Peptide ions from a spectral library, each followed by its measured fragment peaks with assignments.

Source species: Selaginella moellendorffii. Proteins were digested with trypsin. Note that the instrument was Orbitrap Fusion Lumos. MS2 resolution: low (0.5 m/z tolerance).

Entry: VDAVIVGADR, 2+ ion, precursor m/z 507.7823
Peak: 215.20 / 9 [b2];
Peak: 286.28 / 12 [b3];
Peak: 294.30 / 10;
Peak: 338.28 / 8;
Peak: 339.31 / 8;
Peak: 354.26 / 10;
Peak: 357.30 / 11 [a4];
Peak: 361.30 / 10 [y3];
Peak: 367.36 / 6 [b4-H2O];
Peak: 385.33 / 25 [b4];
Peak: 386.41 / 6 [b4 13C];
Peak: 393.42 / 6;
Peak: 399.36 / 9;
Peak: 413.26 / 17;
Peak: 418.33 / 57 [y4];
Peak: 419.25 / 9 [y4 13C];
Peak: 423.45 / 6;
Peak: 425.34 / 9;
Peak: 431.33 / 17;
Peak: 451.22 / 11;
Peak: 452.09 / 6;
Peak: 453.31 / 32;
Peak: 454.33 / 8;
Peak: 470.26 / 5;
Peak: 471.39 / 6;
Peak: 480.56 / 7;
Peak: 486.27 / 5;
Peak: 489.75 / 30;
Peak: 490.48 / 24;
Peak: 491.46 / 9;
Peak: 492.42 / 7;
Peak: 493.42 / 6;
Peak: 496.09 / 9;
Peak: 497.80 / 6;
Peak: 498.65 / 100 [precursor-H2O++];
Peak: 499.42 / 54;
Peak: 517.38 / 61 [y5];
Peak: 518.32 / 13 [y5 13C];
Peak: 526.42 / 33;
Peak: 527.47 / 8;
Peak: 544.39 / 26;
Peak: 545.43 / 7;
Peak: 563.44 / 15;
Peak: 564.52 / 6;
Peak: 566.47 / 21;
Peak: 567.56 / 6;
Peak: 579.44 / 5 [b6-H2O];
Peak: 597.46 / 46 [b6];
Peak: 598.49 / 18 [b6 13C];
Peak: 625.55 / 7;
Peak: 630.52 / 80 [y6];
Peak: 631.49 / 28 [y6 13C];
Peak: 643.52 / 8;
Peak: 654.55 / 12 [b7];
Peak: 655.60 / 6 [b7 13C];
Peak: 676.59 / 6;
Peak: 729.59 / 13 [y7];
Peak: 730.66 / 6 [y7 13C];
Peak: 732.54 / 8;
Peak: 772.59 / 20;
Peak: 773.55 / 5;
Peak: 800.66 / 23 [y8];
Peak: 801.65 / 14 [y8 13C];
Peak: 803.65 / 8
Probability: 0.99

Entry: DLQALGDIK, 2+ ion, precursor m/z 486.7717
Peak: 187.23 / 2;
Peak: 201.21 / 18 [a2];
Peak: 215.20 / 5;
Peak: 229.22 / 15 [b2];
Peak: 260.35 / 10 [y2];
Peak: 339.27 / 5 [b3-H2O];
Peak: 357.27 / 21 [b3];
Peak: 358.29 / 3;
Peak: 364.00 / 14 [y7-H2O++];
Peak: 372.96 / 50 [y7++];
Peak: 375.35 / 8 [y3];
Peak: 392.09 / 36;
Peak: 392.88 / 11;
Peak: 410.30 / 3 [b4-H2O];
Peak: 428.38 / 25 [b4];
Peak: 429.47 / 10 [b4 13C];
Peak: 432.43 / 61 [y4];
Peak: 433.39 / 10 [y4 13C];
Peak: 454.20 / 2;
Peak: 455.15 / 4;
Peak: 468.53 / 3;
Peak: 469.42 / 4;
Peak: 477.17 / 30;
Peak: 478.05 / 47 [precursor-H2O++];
Peak: 478.79 / 3;
Peak: 479.64 / 3;
Peak: 513.52 / 4;
Peak: 516.89 / 4;
Peak: 523.39 / 5 [b5-H2O];
Peak: 524.48 / 3;
Peak: 541.43 / 48 [b5];
Peak: 542.46 / 13 [b5 13C];
Peak: 545.48 / 32 [y5];
Peak: 546.47 / 9 [y5 13C];
Peak: 598.50 / 8;
Peak: 599.56 / 2;
Peak: 615.87 / 3;
Peak: 616.54 / 100 [y6];
Peak: 617.53 / 30 [y6 13C];
Peak: 713.49 / 11 [b7];
Peak: 714.48 / 4 [b7 13C];
Peak: 727.55 / 6 [y7-NH3];
Peak: 728.58 / 3 [y7-NH3 13C];
Peak: 744.63 / 81 [y7];
Peak: 745.60 / 33 [y7 13C];
Peak: 756.55 / 26;
Peak: 757.54 / 25;
Peak: 758.51 / 14;
Peak: 759.49 / 4;
Peak: 775.62 / 3;
Peak: 782.61 / 7;
Peak: 783.65 / 8;
Peak: 784.61 / 4;
Peak: 786.67 / 3;
Peak: 787.70 / 3;
Peak: 808.61 / 3 [b8-H2O];
Peak: 824.66 / 3;
Peak: 825.53 / 5;
Peak: 826.59 / 14 [b8];
Peak: 827.60 / 4 [b8 13C];
Peak: 857.65 / 8 [y8];
Peak: 858.71 / 10;
Peak: 859.69 / 5;
Peak: 867.75 / 4
Probability: 0.99

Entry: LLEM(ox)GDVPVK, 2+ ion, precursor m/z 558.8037
Peak: 199.26 / 5 [a2];
Peak: 227.31 / 5 [b2];
Peak: 237.18 / 5;
Peak: 343.30 / 22 [y3];
Peak: 431.29 / 5;
Peak: 437.08 / 5;
Peak: 442.39 / 10 [y4];
Peak: 445.95 / 24 [y8++];
Peak: 456.46 / 5;
Peak: 467.32 / 4;
Peak: 472.66 / 19;
Peak: 473.66 / 5;
Peak: 479.38 / 7;
Peak: 502.50 / 14 [y9++];
Peak: 503.45 / 12;
Peak: 504.35 / 4;
Peak: 523.84 / 6;
Peak: 526.99 / 16;
Peak: 528.30 / 4;
Peak: 529.20 / 5;
Peak: 530.43 / 6;
Peak: 537.09 / 5;
Peak: 540.79 / 5;
Peak: 541.50 / 12;
Peak: 545.67 / 11;
Peak: 546.92 / 9;
Peak: 548.69 / 5;
Peak: 549.98 / 100 [precursor-H2O++];
Peak: 550.92 / 7;
Peak: 551.86 / 4;
Peak: 602.64 / 4;
Peak: 614.60 / 9 [y6];
Peak: 615.41 / 6;
Peak: 638.55 / 8;
Peak: 639.43 / 4;
Peak: 643.51 / 4;
Peak: 658.54 / 4;
Peak: 661.12 / 5;
Peak: 675.45 / 10 [b6];
Peak: 715.56 / 10;
Peak: 716.63 / 6;
Peak: 752.65 / 4;
Peak: 761.58 / 13 [y7];
Peak: 762.61 / 6 [y7 13C];
Peak: 774.49 / 18 [b7];
Peak: 775.53 / 6 [b7 13C];
Peak: 829.61 / 5;
Peak: 830.59 / 3;
Peak: 862.72 / 4;
Peak: 872.58 / 4 [y8-H2O];
Peak: 873.64 / 7 [y8-NH3];
Peak: 874.62 / 4 [y8-NH3 13C];
Peak: 880.71 / 25;
Peak: 881.72 / 10;
Peak: 890.59 / 39 [y8];
Peak: 891.66 / 19 [y8 13C];
Peak: 933.73 / 5;
Peak: 943.72 / 15;
Peak: 944.71 / 13;
Peak: 945.77 / 4;
Peak: 969.77 / 3;
Peak: 970.75 / 9 [b9];
Peak: 971.71 / 4 [b9 13C];
Peak: 979.75 / 6
Probability: 0.99

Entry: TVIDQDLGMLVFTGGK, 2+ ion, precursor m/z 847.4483
Peak: 509.46 / 67 [y5];
Peak: 548.37 / 18;
Peak: 576.46 / 39;
Peak: 607.42 / 25;
Peak: 608.51 / 51 [y6];
Peak: 661.46 / 26;
Peak: 689.62 / 31;
Peak: 706.59 / 27;
Peak: 721.66 / 27 [y7];
Peak: 744.61 / 17;
Peak: 747.68 / 81 [y14++];
Peak: 767.59 / 20 [b7-H2O];
Peak: 785.64 / 22 [b7];
Peak: 802.65 / 33;
Peak: 803.81 / 21;
Peak: 811.62 / 18;
Peak: 815.41 / 22;
Peak: 822.64 / 36;
Peak: 823.80 / 17;
Peak: 829.39 / 25;
Peak: 830.36 / 21;
Peak: 835.44 / 20;
Peak: 838.13 / 18;
Peak: 838.75 / 29 [precursor-H2O++];
Peak: 909.74 / 100 [y9];
Peak: 910.80 / 31 [y9 13C];
Peak: 931.80 / 35;
Peak: 932.75 / 22;
Peak: 935.70 / 29;
Peak: 936.76 / 20;
Peak: 949.90 / 24;
Peak: 950.69 / 26;
Peak: 955.66 / 23 [b9-H2O];
Peak: 973.78 / 17 [b9];
Peak: 975.80 / 19;
Peak: 986.69 / 25;
Peak: 988.73 / 17;
Peak: 1004.07 / 28;
Peak: 1004.92 / 60;
Peak: 1022.84 / 38 [y10];
Peak: 1032.84 / 69;
Peak: 1033.79 / 45;
Peak: 1037.41 / 26;
Peak: 1048.81 / 26;
Peak: 1049.90 / 21;
Peak: 1068.73 / 23 [b10-H2O];
Peak: 1081.74 / 25;
Peak: 1086.84 / 21 [b10];
Peak: 1087.79 / 29;
Peak: 1117.87 / 20;
Peak: 1118.87 / 17;
Peak: 1137.89 / 41 [y11];
Peak: 1145.92 / 67;
Peak: 1146.88 / 48;
Peak: 1161.89 / 21;
Peak: 1162.97 / 23;
Peak: 1167.88 / 19 [b11-H2O];
Peak: 1185.86 / 35 [b11];
Peak: 1265.97 / 17 [y12];
Peak: 1346.99 / 24;
Peak: 1381.01 / 55 [y13];
Peak: 1382.03 / 21 [y13 13C];
Peak: 1494.10 / 29 [y14];
Peak: 1495.09 / 20 [y14 13C]
Probability: 0.99